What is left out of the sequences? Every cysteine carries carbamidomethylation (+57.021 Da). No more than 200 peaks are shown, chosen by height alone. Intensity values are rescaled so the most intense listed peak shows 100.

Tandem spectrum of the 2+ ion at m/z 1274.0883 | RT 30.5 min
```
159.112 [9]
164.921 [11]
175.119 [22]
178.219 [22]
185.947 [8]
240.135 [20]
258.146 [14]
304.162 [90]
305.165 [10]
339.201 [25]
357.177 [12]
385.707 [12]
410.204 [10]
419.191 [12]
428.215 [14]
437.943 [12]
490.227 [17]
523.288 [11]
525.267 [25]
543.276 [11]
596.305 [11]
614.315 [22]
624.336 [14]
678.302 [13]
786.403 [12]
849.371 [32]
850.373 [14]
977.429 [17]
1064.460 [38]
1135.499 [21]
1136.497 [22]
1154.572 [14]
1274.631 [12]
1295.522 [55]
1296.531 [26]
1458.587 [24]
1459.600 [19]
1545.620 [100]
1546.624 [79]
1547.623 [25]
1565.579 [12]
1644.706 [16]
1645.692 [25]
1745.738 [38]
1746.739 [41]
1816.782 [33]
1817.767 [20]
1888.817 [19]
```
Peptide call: AVSVTTTAATVSYCASQGNSTADER
Posterior probability: 99%
Modified residues: only the fixed ones | Molecular formula: C102H167N31O43S | Precursor mass error: +2.6 ppm | Explained intensity: 72% | Backbone bonds with an ion: 16 of 24 | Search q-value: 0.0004 | Protein: Peptidase family M4, thermolysin (Fjoh_0886, A5FLJ5) | Termini: one end was not made by the enzyme | Order not shown by the fragments: A1-S3, V4-A8, G18-N19, S20-T21
Ions assigned: y14 at 1545.620; y2 at 304.162; y14+i at 1546.624; y12 at 1295.522; y16+i at 1746.739; y16 at 1745.738; y10 at 1064.460; y17 at 1816.782; y8 at 849.371; y12+i at 1296.531; y14+2i at 1547.623; b4-H2O at 339.201; y13 at 1458.587; y22-H2O(2+) at 1136.497; y1 at 175.119; y11 at 1135.499; b3-H2O at 240.135; y13+i at 1459.600; y9 at 977.429; y4 at 490.227; y15 at 1644.706; b3 at 258.146; y8+i at 850.373; y6 at 678.302; y3 at 419.191; y2+i at 305.165

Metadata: Sample origin: Flavobacterium johnsoniae UW101. Proteolytic enzyme: trypsin. Analysis was carried out on Orbitrap Fusion Lumos.